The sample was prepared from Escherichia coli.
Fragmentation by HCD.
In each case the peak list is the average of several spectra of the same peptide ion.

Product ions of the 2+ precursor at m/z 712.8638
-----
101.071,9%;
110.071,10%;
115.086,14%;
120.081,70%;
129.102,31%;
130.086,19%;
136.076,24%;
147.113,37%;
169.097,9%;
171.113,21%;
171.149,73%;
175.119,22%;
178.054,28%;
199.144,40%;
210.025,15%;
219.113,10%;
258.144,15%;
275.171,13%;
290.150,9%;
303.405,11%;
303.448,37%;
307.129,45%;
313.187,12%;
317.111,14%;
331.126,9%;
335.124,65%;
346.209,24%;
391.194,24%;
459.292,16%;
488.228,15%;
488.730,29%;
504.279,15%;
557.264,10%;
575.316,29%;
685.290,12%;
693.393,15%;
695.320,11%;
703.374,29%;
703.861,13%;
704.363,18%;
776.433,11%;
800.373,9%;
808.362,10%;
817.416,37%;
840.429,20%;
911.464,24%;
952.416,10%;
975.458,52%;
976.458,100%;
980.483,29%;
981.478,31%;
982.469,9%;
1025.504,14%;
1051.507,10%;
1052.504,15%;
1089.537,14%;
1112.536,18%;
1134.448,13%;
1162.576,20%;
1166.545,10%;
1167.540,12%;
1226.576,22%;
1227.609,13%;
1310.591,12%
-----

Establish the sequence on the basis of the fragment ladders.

Converting the precursor at m/z 712.8638 (2+) to neutral mass gives 1423.713 Da.

y series | from C-terminus | start H2O + H+ (19.018):
y1 147.113: +128.095 = K
y2 275.171: +128.058 = Q
y3 346.209: +71.038 = A
y4 459.292: +113.083 = L/I
y6 693.393: +234.101 = a gap that may be A + Y, or F + S, or H + P (this step gives no order)
y7 840.429: +147.036 = M(+15.99)
y8 911.464: +71.035 = A
y9 1025.504: +114.040 = N
y10 1112.536: +87.032 = S
y11 1226.576: +114.040 = N
Gap from the last y ion to MH+: 198.14 = perhaps V + V

b series | from N-terminus | start H+ (1.007):
b2 199.144: +198.137 = perhaps V + V
b3 313.187: +114.043 = N

From these steps alone: (198.137 Da)NSNAM(ox)(234.101 Da)LAQK. L = Leu or Ile.

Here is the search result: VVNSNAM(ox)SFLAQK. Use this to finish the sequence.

198.137 Da is VV, whose residues add up to 198.137.
234.101 Da is SF, whose residues add up to 234.100.
Its calculated mass is 1423.713 Da, and the precursor gives 1423.713.

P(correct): 99%
Annotated peaks:
- 101.071: imm. Q
- 120.081: imm. F
- 129.102: y1-18
- 130.086: y1-17
- 147.113: y1
- 171.149: a2
- 199.144: b2
- 258.144: y2-17
- 275.171: y2
- 313.187: b3
- 346.209: y3
- 459.292: y4
- 693.393: y6
- 703.861: p-18^2
- 704.363: p-18^2 13C
- 776.433: y7-64
- 840.429: y7
- 911.464: y8
- 1025.504: y9
- 1112.536: y10
- 1162.576: y11-64
- 1226.576: y11